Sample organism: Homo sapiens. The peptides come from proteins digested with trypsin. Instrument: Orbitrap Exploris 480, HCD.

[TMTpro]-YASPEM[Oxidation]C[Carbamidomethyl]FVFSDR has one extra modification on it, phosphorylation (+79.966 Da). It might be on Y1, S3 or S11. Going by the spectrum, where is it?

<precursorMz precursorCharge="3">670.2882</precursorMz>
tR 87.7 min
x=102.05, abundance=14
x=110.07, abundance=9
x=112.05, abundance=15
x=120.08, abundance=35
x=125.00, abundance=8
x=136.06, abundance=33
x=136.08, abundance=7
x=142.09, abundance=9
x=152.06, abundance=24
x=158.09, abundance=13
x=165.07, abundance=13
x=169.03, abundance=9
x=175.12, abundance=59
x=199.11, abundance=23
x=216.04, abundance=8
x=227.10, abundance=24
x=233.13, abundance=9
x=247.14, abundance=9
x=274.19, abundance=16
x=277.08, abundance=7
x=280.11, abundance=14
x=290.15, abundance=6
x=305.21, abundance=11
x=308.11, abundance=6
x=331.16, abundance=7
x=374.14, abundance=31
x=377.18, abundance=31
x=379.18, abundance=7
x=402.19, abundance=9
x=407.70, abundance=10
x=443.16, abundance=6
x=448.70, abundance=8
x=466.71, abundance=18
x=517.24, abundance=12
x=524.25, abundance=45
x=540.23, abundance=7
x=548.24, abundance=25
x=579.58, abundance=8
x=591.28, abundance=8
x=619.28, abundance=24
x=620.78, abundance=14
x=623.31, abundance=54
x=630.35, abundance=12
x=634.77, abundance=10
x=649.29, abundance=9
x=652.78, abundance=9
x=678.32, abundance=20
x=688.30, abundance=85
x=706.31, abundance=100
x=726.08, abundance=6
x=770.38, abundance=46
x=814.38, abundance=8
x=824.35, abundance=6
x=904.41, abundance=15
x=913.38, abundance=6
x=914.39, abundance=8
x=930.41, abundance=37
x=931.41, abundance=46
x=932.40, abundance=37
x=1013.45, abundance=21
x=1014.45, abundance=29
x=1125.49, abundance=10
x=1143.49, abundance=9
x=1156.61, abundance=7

Modification at Y1 explains b1 at 548.24 and b2 at 619.28; modification at S3 does not. Ion(s) y5 at 623.31, b3 at 706.31 and y6 at 770.38: match for Y1, no match for S11. The modification sits at Y1, so the peptide is [TMTpro]-Y[Phospho]ASPEM[Oxidation]C[Carbamidomethyl]FVFSDR.

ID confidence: 99%
Assigned peaks: {"b3": 706.31, "b3-H2O": 688.30, "y1": 175.12, "y5": 623.31, "y6": 770.38, "y4": 524.25, "y7": 930.41, "b5": 932.40, "Imm-F": 120.08, "PEM[Oxidation] internal": 374.14, "y3": 377.18, "b1": 548.24, "b2": 619.28, "PE internal": 227.10, "PE-CO internal": 199.11, "y8-CH4SO": 1013.45, "a3": 678.32, "a5": 904.41, "Imm-E": 102.05, "C[Carbamidomethyl]F-CO internal": 280.11, "y1-NH3": 158.09, "tag ion": 305.21, "FV internal": 247.14, "a2": 591.28, "b5-H2O": 914.39, "Imm-Y(ph)": 216.04, "EM[Oxidation] internal": 277.08, "Imm-Y": 136.08, "y2": 290.15, "y7-NH3": 913.38, "C[Carbamidomethyl]F internal": 308.11}